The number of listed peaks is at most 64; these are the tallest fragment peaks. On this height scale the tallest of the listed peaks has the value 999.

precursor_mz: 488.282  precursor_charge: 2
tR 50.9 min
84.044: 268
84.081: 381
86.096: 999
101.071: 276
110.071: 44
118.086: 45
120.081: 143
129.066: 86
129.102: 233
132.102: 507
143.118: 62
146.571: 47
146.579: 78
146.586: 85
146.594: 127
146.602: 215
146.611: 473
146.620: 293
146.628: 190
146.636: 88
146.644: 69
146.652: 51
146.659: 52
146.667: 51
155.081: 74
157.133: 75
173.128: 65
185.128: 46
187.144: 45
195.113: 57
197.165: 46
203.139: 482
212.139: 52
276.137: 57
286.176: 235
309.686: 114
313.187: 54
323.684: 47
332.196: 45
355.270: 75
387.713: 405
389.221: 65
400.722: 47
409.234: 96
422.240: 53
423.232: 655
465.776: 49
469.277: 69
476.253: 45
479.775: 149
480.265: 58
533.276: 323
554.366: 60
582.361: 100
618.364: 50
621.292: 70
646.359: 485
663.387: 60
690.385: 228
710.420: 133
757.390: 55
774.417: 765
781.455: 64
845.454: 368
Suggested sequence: KLISTM[+15.9949]PGI
Chance of being right: 85%
Also possible: none of these [15%]
Molecular formula: C43H78N10O13S; Bonds covered: 3 of 8; Organism: Homo sapiens
Annotation: 84.081 = Imm-K-NH3, 86.096 = Imm-L/I, 132.102 = y1, 286.176 = y3, 355.270 = b3, 621.292 = y6, 690.385 = b6

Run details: The sample derives from Homo sapiens. Conditions of this sample: run type: fraction series; strain: SK-N-MC expressing HLA-A*02:01; material: cells; health: Ewing sarcoma; treatment: interferon gamma; dose: 100 IU/mL; time: 24 h; extract: HLA class I peptides (bb7.2 immunoprecipitation); fraction: 2. No protease step here; the peptides were measured undigested. Mass spectrometer: Orbitrap Fusion. Fragmentation method: HCD.